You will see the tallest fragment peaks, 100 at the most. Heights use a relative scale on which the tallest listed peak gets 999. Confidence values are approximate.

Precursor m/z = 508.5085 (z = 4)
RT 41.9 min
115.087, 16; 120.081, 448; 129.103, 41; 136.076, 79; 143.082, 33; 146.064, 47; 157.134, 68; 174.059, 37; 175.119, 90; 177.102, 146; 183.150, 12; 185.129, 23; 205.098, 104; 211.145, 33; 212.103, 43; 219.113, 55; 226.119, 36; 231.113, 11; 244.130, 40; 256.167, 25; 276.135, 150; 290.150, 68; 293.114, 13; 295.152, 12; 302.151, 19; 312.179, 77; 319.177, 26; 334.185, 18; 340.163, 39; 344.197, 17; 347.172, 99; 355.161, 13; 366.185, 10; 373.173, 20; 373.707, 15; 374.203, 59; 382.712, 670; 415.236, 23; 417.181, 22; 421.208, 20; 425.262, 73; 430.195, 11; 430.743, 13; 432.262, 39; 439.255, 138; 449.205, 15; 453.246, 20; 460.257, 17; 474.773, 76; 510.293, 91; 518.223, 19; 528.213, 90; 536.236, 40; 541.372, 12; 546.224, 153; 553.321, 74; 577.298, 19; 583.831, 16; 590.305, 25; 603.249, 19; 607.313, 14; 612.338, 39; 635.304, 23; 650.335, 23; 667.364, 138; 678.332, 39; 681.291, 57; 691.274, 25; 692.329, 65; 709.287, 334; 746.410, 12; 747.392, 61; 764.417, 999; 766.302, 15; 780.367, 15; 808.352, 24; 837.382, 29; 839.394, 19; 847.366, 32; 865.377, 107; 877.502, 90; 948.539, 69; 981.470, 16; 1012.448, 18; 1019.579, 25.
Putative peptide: (+42.01)-MDKEYVGFAALPNQLHR (firm)
Mods: acetylation on the N-terminus
Theoretical neutral mass: 2030.0044 Da
Intensity explained: 91%
Protein: Septin-1 (SEPTIN1, Q8WYJ6)
Protein positions: 6-22
Species: Homo sapiens
Measured neutral mass: 2030.005 Da
Peak identities: 115.087 -> internal-AA-CO | 120.081 -> Imm-F | 136.076 -> Imm-Y | 143.082 -> internal-AA | 146.064 -> a1 | 157.134 -> internal-AL-CO | 174.059 -> b1 | 175.119 -> y1 | 177.102 -> internal-GF-CO | 183.150 -> internal-LP-CO | 185.129 -> internal-AL | 205.098 -> internal-GF | 211.145 -> internal-LP | 212.103 -> internal-PN | 219.113 -> internal-FA | 244.130 -> internal-DK | 256.167 -> internal-AAL | 276.135 -> internal-GFA | 290.150 -> internal-FAA | 293.114 -> internal-EY | 295.152 -> y2-NH3 | 312.179 -> y2 | 334.185 -> y5++ | 340.163 -> internal-PNQ | 347.172 -> internal-GFAA | 355.161 -> internal-DKE-H2O | 373.173 -> internal-DKE | 374.203 -> y6-NH3++ | 382.712 -> y6++ | 417.181 -> b3 | 421.208 -> internal-KEY | 425.262 -> y3 | 430.743 -> y7-NH3++ | 439.255 -> y7++ | 449.205 -> internal-EYVG | 453.246 -> internal-LPNQ | 474.773 -> y8++ | 510.293 -> y9++ | 528.213 -> b4-H2O | 536.236 -> internal-DKEY | 546.224 -> b4 | 553.321 -> y4 | 583.831 -> y10++ | 590.305 -> internal-PNQLH | 612.338 -> y11++ | 650.335 -> y5-NH3 | 667.364 -> y5 | 681.291 -> a5 | 691.274 -> b5-H2O | 709.287 -> b5 | 747.392 -> y6-NH3 | 764.417 -> y6 | 808.352 -> b6 | 837.382 -> a7 | 847.366 -> b7-H2O | 865.377 -> b7 | 877.502 -> y7 | 948.539 -> y8 | 1012.448 -> b8 | 1019.579 -> y9

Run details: The sample was sourced from Homo sapiens. How were the ions fragmented? By HCD.